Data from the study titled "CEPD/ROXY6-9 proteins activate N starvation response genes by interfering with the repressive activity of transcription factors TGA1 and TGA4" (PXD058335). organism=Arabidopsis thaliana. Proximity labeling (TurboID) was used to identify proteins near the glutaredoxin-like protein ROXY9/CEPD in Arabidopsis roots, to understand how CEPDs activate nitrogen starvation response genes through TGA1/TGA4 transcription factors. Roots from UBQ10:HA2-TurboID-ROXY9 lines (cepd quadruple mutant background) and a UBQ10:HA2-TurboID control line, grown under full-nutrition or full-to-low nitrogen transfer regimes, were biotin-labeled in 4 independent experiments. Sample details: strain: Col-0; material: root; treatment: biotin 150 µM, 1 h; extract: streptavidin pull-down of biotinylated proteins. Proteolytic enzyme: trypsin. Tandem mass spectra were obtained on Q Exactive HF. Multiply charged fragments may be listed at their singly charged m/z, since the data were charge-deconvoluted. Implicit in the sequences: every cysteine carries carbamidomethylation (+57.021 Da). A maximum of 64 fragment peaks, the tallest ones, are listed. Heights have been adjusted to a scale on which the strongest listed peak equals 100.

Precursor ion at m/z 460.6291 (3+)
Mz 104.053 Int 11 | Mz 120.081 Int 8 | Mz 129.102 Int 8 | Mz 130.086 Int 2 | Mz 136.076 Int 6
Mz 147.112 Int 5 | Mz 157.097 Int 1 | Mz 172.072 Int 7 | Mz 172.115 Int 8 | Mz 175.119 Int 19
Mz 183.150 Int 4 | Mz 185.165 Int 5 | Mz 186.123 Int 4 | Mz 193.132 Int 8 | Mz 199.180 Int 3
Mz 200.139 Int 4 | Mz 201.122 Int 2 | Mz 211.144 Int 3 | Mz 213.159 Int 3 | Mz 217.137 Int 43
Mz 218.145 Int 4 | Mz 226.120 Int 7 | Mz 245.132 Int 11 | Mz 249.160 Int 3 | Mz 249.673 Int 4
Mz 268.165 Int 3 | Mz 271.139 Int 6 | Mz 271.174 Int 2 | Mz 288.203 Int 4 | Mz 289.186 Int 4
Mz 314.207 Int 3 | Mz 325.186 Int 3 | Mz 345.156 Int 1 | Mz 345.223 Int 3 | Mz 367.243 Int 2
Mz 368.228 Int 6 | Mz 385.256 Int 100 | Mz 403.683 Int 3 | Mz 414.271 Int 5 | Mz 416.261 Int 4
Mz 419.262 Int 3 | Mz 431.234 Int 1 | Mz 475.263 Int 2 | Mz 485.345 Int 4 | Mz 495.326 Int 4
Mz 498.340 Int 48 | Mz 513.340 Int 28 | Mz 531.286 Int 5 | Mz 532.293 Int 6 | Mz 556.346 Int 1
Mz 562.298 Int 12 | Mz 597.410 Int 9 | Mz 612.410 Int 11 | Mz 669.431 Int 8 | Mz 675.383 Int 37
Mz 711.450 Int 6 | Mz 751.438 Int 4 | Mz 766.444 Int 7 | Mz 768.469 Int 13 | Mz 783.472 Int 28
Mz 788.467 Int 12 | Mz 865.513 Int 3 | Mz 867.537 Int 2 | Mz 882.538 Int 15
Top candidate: KATLVVGNVLPLR (99%)
Molecular formula: C63H114N18O16; Precursor error: -0.4 ppm; Bond coverage: 10 of 12; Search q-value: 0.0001; Precursor neutral mass: 1378.865 Da
Interpreted peaks: internal VG-28 = 129.10; internal VG = 157.10; internal GN = 172.07; y1 = 175.12; internal LP-28 = 183.15; internal LV-28 = 185.17; y3^2+ = 193.13; b2 = 200.14; internal LP = 211.14; internal LV = 213.16; y4^2+ = 249.67; internal VGN = 271.14; y2-17 = 271.17; y2 = 288.20; internal TLV = 314.21; y3-18 = 367.24; y3-17 = 368.23; y3 = 385.26; b4 = 414.27; a5 = 485.35; b5-18 = 495.33; y4 = 498.34; b5 = 513.34; y5 = 597.41; b6 = 612.41; b7 = 669.43; y6 = 711.45; y7-17 = 751.44; b8-17 = 766.44; y7 = 768.47; b8 = 783.47; b9-17 = 865.51; y8 = 867.54; b9 = 882.54